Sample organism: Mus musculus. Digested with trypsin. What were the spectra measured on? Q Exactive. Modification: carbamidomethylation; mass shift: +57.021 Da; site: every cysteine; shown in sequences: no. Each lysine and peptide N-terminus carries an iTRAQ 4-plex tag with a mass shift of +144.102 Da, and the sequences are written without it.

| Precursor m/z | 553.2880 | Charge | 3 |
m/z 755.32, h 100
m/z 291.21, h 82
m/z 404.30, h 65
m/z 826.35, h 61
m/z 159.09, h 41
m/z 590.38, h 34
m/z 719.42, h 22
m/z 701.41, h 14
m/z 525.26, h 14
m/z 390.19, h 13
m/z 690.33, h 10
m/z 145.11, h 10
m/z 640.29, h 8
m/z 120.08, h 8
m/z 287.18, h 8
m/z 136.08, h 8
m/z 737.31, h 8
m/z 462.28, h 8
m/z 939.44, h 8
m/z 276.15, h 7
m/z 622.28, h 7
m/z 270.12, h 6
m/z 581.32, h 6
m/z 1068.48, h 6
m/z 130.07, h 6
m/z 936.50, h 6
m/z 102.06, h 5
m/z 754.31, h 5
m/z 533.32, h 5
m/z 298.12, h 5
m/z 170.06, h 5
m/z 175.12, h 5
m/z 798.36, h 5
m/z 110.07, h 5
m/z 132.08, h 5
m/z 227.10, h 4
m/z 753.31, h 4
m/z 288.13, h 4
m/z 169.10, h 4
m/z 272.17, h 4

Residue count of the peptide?
Number of residues: 11.

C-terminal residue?
K, lysine.

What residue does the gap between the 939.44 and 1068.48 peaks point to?
Delta = 129.04; match: glutamate (E) (residue mass 129.04).

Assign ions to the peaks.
[(291.21, "y1"), (404.30, "y2"), (590.38, "y3"), (719.42, "y4"), (276.15, "b1"), (390.19, "b2"), (640.29, "b4"), (755.32, "b5"), (826.35, "b6"), (939.44, "b7"), (1068.48, "b8"), (287.18, "y3-NH3^2"), (701.41, "y4-H2O"), (622.28, "b4-H2O"), (737.31, "b5-H2O"), (525.26, "a3"), (798.36, "a6"), (102.06, "immonium E"), (136.08, "immonium Y"), (159.09, "immonium W"), (145.11, "tag ion")]

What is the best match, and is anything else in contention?
MNYSDAIEWLK
Certainty: secure, 99%
Other contenders: none in contention